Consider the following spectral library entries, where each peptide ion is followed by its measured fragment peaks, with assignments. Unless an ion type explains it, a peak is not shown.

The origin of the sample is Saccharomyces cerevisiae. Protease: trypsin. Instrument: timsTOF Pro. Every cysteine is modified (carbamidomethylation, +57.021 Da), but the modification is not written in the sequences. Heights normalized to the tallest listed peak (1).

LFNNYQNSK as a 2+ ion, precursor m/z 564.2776
233.164 <0.28> <a2>
348.183 <0.09> <y3>
459.214 <0.23> <y4-NH3>
476.246 <0.27> <y4>
489.241 <0.10> <b4>
507.736 <0.11> <y8²⁺>
508.242 <0.12> <y8²⁺ 13C>
520.211 <0.20> <internal NNYQ>
555.280 <0.08> <prec-H2O²⁺>
622.282 <0.13> <y5-NH3>
639.305 <0.48> <y5>
652.303 <0.12> <b5>
753.348 <0.47> <y6>
849.370 <0.07> <y7-H2O>
850.370 <0.17> <y7-NH3>
867.393 <1.00> <y7>
996.439 <0.16> <y8-H2O>
1014.465 <0.31> <y8>
1127.544 <0.32> <prec>
Posterior probability: 0.99